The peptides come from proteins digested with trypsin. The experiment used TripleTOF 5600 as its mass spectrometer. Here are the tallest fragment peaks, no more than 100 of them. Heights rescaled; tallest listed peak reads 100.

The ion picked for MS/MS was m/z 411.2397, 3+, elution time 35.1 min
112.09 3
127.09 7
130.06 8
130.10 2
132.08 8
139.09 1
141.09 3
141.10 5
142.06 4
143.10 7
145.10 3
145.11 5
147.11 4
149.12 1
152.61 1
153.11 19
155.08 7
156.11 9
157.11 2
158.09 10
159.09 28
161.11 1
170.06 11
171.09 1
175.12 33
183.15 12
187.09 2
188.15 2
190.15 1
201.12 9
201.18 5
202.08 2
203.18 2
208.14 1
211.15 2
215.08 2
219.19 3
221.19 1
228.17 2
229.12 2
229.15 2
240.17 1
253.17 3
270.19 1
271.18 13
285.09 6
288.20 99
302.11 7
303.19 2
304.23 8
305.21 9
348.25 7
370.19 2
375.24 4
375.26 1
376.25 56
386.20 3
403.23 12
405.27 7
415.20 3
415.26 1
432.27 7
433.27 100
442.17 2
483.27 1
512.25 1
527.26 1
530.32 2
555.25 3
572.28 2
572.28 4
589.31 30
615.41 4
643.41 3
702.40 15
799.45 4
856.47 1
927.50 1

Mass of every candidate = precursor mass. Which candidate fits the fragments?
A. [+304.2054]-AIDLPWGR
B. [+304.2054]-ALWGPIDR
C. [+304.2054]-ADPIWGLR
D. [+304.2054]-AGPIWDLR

Candidate D. Matches (b and y ions) = 3 for A, 4 for B, 4 for C and 11 for D.

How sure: confident, 99%
Identified fragments:
m/z 112.09: immonium R-NH3
m/z 127.09: internal-GP-CO
m/z 155.08: internal-GP
m/z 157.11: y1-H2O
m/z 158.09: y1-NH3
m/z 159.09: immonium W
m/z 175.12: y1
m/z 183.15: internal-PI-CO
m/z 201.12: internal-DL-CO
m/z 211.15: internal-PI
m/z 229.12: internal-DL
m/z 270.19: y2-H2O
m/z 271.18: y2-NH3
m/z 288.20: y2
m/z 302.11: internal-WD
m/z 305.21: cleaved tag
m/z 348.25: a1
m/z 376.25: b1
m/z 386.20: y3-NH3
m/z 403.23: y3
m/z 405.27: a2
m/z 415.20: internal-IWD
m/z 415.26: b2-H2O
m/z 433.27: b2
m/z 512.25: internal-PIWD
m/z 530.32: b3
m/z 572.28: y4-NH3
m/z 589.31: y4
m/z 615.41: a4
m/z 643.41: b4
m/z 702.40: y5
m/z 799.45: y6
m/z 856.47: y7